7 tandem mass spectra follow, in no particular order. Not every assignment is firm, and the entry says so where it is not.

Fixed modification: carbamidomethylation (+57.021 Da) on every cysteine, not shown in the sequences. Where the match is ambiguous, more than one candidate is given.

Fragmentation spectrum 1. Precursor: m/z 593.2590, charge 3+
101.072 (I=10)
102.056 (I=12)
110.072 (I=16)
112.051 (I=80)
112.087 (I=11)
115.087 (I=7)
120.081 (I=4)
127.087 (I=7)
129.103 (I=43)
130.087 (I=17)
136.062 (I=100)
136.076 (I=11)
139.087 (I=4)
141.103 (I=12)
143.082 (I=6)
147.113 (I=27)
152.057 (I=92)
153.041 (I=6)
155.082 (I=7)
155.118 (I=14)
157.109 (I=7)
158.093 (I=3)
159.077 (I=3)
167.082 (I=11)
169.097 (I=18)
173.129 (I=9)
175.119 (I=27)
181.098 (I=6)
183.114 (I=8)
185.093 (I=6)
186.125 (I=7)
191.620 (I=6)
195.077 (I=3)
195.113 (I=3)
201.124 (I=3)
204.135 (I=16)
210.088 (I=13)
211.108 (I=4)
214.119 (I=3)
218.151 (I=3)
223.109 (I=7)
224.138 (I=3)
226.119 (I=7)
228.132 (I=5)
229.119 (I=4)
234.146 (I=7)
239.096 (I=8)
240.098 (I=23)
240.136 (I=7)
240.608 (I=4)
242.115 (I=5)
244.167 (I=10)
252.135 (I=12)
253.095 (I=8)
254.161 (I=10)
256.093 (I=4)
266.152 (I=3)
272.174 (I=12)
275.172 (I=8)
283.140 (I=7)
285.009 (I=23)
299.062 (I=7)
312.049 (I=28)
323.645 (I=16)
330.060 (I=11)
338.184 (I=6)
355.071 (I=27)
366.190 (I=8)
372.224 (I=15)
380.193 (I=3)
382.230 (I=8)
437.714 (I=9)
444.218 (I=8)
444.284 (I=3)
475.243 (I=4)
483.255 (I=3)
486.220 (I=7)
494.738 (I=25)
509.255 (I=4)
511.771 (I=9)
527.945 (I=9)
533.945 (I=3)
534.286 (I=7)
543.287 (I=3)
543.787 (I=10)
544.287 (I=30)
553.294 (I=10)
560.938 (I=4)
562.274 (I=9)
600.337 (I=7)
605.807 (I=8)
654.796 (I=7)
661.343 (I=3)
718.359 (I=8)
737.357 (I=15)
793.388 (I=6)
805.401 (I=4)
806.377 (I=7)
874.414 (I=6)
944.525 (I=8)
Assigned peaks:
147.113 → y1 +K
204.135 → y2 +G
275.172 → y3 +A
372.224 → y4 +P
157.109 → b2(2+) +RR
240.608 → b3(2+) +S(ph)
129.103 → y1-18
130.087 → y1-17
186.125 → y2-18
483.255 → y5-18
382.230 → b3-98
191.620 → b3-98(2+)
323.645 → b5-98(2+)
444.218 → b7-98(2+)
654.796 → b10-98(2+)
101.072 → imm(Q)
102.056 → imm(E)
112.087 → imm(R-17)
136.076 → imm(Y)
Putative peptide: RRS(ph)PS(ph)IQYEEPAGK (90%)
Precursor mass error: -2.6 ppm
Residues whose order the peaks leave open: P4-E10

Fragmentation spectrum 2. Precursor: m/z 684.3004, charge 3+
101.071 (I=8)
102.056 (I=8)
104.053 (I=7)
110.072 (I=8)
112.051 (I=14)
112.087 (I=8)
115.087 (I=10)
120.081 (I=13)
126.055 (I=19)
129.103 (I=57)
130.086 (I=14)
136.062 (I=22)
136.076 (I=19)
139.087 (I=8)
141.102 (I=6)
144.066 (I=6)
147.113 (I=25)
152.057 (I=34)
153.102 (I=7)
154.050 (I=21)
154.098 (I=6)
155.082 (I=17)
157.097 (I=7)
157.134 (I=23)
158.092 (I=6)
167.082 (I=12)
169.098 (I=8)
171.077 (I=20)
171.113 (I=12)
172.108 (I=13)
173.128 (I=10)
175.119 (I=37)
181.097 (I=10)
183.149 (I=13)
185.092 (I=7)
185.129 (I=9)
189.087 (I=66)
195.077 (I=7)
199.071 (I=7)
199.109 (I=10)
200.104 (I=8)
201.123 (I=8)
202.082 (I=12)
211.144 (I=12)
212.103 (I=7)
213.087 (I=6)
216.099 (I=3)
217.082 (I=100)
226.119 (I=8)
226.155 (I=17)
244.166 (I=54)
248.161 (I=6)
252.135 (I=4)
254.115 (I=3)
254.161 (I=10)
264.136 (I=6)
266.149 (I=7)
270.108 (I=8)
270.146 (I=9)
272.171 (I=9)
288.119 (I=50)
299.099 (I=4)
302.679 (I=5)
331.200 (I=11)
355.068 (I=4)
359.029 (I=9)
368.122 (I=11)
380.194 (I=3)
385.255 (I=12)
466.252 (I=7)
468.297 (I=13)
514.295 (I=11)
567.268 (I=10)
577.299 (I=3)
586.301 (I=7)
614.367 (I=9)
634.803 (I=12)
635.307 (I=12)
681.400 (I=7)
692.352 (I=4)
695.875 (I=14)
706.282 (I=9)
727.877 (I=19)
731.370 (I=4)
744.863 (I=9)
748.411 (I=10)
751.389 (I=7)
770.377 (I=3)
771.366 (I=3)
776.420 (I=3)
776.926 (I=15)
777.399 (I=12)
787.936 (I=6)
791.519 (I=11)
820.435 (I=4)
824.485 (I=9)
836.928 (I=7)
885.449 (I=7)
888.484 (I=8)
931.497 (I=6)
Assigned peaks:
147.113 → y1 +K
244.166 → y2 +P
331.200 → y3 +S
888.484 → y8
217.082 → b2 +SE
288.119 → b3 +A
129.103 → y1-18
130.086 → y1-17
226.155 → y2-18
157.097 → y3-18(2+)
824.485 → y8-64
199.071 → b2-18
270.108 → b3-18
189.087 → a2
102.056 → imm(E)
104.053 → imm(M)
112.087 → imm(R-17)
Putative peptide: SEAIAS(ph)SRNS(ph)PLSM(ox)LSPK (55%); or SEAIASS(ph)RNS(ph)PLSM(ox)LSPK (25%); or SEAIASSRNS(ph)PLS(ph)M(ox)LSPK (5%)

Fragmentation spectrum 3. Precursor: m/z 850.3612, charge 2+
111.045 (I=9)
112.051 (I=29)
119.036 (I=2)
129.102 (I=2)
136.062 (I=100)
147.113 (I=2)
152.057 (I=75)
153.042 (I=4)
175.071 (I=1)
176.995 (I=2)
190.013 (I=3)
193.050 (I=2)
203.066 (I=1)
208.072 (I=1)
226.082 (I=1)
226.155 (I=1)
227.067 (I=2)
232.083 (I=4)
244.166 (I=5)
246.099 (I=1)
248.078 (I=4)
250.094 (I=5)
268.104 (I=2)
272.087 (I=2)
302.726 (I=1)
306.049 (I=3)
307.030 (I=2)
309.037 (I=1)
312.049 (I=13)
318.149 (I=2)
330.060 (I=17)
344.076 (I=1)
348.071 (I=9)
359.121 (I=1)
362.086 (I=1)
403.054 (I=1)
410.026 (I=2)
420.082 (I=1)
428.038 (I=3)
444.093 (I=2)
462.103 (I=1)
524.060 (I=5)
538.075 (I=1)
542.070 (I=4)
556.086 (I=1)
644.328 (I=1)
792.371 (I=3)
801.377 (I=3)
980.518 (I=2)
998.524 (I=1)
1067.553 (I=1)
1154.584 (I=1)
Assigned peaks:
147.113 → y1 +K
244.166 → y2 +P
644.328 → y6
998.524 → y9 +PTR
203.066 → b2 +DS
129.102 → y1-18
226.155 → y2-18
980.518 → y9-18
1067.553 → y10-98
1154.584 → y11-98
272.087 → b3-18
359.121 → b4-18
175.071 → a2
801.377 → p-98(2+)
Putative peptide: DSSSASS(ph)PTRPSESPK (50%); or DSSSAS(ph)SPTRPSESPK (15%); or DSS(ph)SASSPTRPSESPK (10%); or DSSS(ph)ASSPTRPSESPK (10%)

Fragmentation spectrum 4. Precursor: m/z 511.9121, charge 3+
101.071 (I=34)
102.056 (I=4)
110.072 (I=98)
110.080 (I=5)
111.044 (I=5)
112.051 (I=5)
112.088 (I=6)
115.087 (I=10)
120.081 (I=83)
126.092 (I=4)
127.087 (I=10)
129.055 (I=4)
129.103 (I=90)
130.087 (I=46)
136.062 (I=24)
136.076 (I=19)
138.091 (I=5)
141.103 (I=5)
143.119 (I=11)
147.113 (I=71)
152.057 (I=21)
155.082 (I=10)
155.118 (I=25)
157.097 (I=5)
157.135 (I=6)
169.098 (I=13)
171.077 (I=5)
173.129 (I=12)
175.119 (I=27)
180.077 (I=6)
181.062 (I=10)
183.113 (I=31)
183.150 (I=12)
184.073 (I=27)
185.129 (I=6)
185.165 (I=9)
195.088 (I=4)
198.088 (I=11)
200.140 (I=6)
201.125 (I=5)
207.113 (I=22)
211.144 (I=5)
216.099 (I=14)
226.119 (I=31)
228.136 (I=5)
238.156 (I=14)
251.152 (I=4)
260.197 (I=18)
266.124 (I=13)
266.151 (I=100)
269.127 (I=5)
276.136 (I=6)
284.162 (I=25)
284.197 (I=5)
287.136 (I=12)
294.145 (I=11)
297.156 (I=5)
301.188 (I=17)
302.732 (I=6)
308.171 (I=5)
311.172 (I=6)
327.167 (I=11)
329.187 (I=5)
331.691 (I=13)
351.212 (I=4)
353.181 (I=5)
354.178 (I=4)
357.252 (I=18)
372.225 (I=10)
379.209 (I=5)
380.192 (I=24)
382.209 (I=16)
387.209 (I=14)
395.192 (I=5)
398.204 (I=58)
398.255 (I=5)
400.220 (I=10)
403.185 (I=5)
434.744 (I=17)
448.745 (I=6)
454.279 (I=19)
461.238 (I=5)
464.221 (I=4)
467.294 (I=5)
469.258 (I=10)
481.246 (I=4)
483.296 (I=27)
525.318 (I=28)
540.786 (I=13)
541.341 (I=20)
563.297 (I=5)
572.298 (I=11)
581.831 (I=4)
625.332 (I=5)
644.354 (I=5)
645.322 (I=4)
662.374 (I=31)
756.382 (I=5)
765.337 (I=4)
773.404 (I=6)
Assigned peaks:
147.113 → y1 +K
260.197 → y2 +L
454.279 → y4 +GH
525.318 → y5 +A
662.374 → y6 +H
331.691 → y6(2+)
469.258 → y8(2+) +FQ
563.297 → y10(2+) +TS
129.103 → y1-18
130.087 → y1-17
773.404 → y7-17
387.209 → y7-17(2+)
198.088 → b2-98
311.172 → b3-98
645.322 → b12-98(2+)
101.071 → a1
266.124 → internal HAG
308.171 → internal GHL
379.209 → internal AGHL
403.185 → internal HAGH
110.072 → imm(H)
120.081 → imm(F)
Putative peptide: QS(ph)LTSFQHAGHLK (50%); or QSLT(ph)SFQHAGHLK (25%); or QSLTS(ph)FQHAGHLK (25%)

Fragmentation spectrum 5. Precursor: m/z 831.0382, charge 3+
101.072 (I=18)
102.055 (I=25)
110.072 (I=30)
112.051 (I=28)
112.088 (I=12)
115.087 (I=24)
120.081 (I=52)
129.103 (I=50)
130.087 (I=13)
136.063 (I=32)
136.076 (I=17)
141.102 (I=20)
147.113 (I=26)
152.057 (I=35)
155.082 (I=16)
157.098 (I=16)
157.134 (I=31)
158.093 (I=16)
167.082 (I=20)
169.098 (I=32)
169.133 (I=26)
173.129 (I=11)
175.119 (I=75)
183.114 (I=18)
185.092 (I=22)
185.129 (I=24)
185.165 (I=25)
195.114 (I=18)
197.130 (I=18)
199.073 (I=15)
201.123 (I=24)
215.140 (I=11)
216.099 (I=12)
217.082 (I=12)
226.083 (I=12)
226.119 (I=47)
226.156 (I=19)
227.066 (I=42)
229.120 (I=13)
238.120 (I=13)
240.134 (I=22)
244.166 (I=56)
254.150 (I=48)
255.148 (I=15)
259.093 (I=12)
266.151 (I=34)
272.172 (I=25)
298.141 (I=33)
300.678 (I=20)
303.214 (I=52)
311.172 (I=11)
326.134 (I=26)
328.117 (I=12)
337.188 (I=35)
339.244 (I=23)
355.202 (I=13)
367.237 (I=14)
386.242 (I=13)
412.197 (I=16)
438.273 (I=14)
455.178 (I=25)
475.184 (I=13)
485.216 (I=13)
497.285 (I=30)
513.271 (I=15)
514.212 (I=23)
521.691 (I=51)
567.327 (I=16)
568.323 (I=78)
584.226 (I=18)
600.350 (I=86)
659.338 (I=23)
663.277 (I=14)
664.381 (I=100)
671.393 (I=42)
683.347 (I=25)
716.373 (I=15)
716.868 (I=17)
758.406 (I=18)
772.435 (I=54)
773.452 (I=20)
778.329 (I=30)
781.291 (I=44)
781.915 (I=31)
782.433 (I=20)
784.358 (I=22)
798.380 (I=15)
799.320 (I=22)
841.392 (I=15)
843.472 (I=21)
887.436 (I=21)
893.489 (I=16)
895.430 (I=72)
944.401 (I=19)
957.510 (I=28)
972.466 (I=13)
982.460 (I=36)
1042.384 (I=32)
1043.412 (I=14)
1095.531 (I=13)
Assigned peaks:
175.119 → y1 +R
272.172 → y2 +P
497.285 → y4 +PQ
568.323 → y5 +A
683.347 → y6 +D
798.380 → y7 +D
895.430 → y8 +P
982.460 → y9 +S
1095.531 → y10 +L
716.373 → y14(2+)
485.216 → b4
663.277 → b12(2+)
158.093 → y1-17
255.148 → y2-17
659.338 → y13-17(2+)
778.329 → b7-98
1042.384 → b9-18
521.691 → b9-18(2+)
240.134 → internal PAA
266.151 → internal PPA
328.117 → internal PDD
337.188 → internal PPAA
101.072 → imm(Q)
110.072 → imm(H)
112.088 → imm(R-17)
120.081 → imm(F)
716.868 → y14(2+)+i
Putative peptide: (ac)-ASFHS(ph)HSPSPPAALSPDDAPQPR (50%); or (ac)-ASFHSHS(ph)PSPPAALSPDDAPQPR (40%); or (ac)-ASFHSHSPS(ph)PPAALSPDDAPQPR (5%)

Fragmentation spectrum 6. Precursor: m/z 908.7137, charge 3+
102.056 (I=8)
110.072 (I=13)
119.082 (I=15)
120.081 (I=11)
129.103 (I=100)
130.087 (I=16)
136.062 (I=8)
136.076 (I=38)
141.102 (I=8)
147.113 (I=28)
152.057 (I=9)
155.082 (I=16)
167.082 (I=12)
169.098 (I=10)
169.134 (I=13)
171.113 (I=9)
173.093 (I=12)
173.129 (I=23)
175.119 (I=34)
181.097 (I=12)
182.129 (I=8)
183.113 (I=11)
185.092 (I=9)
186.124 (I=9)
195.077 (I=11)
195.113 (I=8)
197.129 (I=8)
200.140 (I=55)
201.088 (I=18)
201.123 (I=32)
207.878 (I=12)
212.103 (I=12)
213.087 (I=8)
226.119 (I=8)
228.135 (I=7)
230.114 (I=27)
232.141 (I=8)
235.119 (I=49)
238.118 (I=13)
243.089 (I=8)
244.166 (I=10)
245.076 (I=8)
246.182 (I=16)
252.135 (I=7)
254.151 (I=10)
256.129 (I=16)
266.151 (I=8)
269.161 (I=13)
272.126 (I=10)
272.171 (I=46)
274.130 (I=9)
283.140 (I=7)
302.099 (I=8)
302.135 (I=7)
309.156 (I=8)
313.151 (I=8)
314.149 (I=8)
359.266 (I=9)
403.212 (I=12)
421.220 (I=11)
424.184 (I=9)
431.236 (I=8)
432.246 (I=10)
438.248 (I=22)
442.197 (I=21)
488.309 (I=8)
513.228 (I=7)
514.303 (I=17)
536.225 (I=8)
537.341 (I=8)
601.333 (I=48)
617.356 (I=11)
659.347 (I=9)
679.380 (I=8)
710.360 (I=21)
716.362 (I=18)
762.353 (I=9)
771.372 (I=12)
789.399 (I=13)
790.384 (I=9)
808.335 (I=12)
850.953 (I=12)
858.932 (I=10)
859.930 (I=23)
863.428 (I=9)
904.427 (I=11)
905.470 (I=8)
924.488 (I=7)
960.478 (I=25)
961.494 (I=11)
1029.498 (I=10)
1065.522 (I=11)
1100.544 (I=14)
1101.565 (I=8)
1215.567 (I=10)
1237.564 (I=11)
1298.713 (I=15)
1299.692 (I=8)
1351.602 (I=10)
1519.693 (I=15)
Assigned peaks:
175.119 → y1 +R
514.303 → y4 +PLE
601.333 → y5 +S
716.362 → y6 +D
863.428 → y7 +F
960.478 → y8 +P
230.114 → b2 +TQ
1029.498 → y9-18
1100.544 → y10-18
1215.567 → y11-18
771.372 → y15-18(2+)
212.103 → b2-18
213.087 → b2-17
313.151 → b3-18
442.197 → b4-18
513.228 → b5-18
238.118 → internal PGT-18
256.129 → internal PGT
302.135 → internal TEA
102.056 → imm(E)
120.081 → imm(F)
136.076 → imm(Y)
Putative peptide: TQTEAT(ph)SDSYPGTADASPFDSPLER selected as M+1 (90%)
Residues whose order the peaks leave open: T1-Q2, T3-S17, P22-E24

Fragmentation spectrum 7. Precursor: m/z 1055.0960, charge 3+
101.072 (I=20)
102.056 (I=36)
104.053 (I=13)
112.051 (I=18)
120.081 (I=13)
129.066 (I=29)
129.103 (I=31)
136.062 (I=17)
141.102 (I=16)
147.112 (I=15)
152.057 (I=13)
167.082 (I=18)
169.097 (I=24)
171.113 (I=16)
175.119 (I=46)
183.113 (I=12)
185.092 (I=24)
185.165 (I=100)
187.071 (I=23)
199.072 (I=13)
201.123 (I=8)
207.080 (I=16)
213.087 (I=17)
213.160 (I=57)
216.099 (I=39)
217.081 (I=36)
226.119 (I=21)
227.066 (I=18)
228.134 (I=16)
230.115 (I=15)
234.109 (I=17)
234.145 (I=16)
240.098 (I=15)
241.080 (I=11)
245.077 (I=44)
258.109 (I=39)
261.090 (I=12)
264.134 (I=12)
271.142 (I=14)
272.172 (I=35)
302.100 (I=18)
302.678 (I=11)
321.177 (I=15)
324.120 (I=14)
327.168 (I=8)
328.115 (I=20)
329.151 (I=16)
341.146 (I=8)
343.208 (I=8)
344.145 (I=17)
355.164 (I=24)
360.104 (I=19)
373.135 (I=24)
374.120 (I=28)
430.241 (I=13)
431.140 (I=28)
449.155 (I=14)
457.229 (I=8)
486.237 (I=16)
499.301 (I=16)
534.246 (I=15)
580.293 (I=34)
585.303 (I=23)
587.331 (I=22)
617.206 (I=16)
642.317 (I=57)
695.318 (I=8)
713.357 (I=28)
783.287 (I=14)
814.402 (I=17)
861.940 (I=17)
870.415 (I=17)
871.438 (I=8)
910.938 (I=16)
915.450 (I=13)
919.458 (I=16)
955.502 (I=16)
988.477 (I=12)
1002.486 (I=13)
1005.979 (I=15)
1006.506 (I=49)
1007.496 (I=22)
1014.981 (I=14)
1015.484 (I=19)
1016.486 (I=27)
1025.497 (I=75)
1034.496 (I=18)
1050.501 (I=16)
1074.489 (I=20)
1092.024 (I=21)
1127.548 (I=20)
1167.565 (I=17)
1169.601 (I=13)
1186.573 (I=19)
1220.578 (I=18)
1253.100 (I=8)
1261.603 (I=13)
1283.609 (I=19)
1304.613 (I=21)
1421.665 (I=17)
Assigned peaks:
147.112 → y1 +K
234.145 → y2 +S
321.177 → y3 +S
580.293 → y6 +STA
695.318 → y7 +D
1006.506 → y10 +PLT
129.066 → b2 +AG
258.109 → b3 +E
373.135 → b4 +D
617.206 → b6 +ED
129.103 → y1-18
910.938 → y17-98(2+)
1074.489 → y20-98(2+)
240.098 → b3-18
101.072 → a2
230.115 → a3
102.056 → imm(E)
Putative peptide: AGEDEDTTVPDDASIRS(ph)HT(ph)PLTDSTASSK (50%); or AGEDEDTTVPDDAS(ph)IRSHT(ph)PLTDSTASSK (25%); or AGEDEDTTVPDDAS(ph)IRS(ph)HTPLTDSTASSK (10%)

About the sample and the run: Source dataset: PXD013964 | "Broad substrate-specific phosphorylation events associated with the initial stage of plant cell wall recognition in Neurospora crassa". The sample originates from Neurospora crassa. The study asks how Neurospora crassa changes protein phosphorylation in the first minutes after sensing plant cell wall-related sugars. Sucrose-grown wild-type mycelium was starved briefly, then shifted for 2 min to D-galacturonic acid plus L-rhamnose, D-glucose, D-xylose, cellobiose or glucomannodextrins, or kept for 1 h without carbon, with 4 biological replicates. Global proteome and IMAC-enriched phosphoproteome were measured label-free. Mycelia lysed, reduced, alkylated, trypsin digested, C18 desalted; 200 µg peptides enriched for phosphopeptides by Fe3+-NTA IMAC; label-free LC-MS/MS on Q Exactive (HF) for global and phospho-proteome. Peptides were produced with trypsin as the protease.